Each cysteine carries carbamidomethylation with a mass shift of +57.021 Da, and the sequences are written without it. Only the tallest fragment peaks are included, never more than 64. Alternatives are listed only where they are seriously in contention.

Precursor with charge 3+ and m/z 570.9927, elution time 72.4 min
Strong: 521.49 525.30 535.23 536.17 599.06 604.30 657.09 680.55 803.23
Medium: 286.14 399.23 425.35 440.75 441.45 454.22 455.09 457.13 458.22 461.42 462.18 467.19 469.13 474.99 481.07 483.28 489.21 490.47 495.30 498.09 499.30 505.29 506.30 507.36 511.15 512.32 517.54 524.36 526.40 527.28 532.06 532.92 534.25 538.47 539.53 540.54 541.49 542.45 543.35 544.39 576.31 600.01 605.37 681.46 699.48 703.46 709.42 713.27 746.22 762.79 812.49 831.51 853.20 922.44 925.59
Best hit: ADVLPISLAGAVVDAATK
Certainty: 0.90
Modifications: none
Theoretical neutral mass: 1709.9564 Da
Bonds covered: 7 of 17
Stretches of unproven order: A1-V3, P5-A9, D14-K18
What each peak is: 286.14 b3, 399.23 b4, 440.75 b9(2+), 469.13 b10(2+), 505.29 y5, 604.30 y6, 605.37 y6 iso1, 657.09 y14(2+), 703.46 y7, 831.51 y9

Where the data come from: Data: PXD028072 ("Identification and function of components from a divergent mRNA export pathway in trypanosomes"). Sample from Trypanosoma cruzi Dm28c. Sample conditions: strain: Dm28c; treatment: pull-down bait TcSub2. Cleaved with trypsin. MS instrument: LTQ Orbitrap XL ETD. The fragment scans are low resolution (about ±0.5 m/z).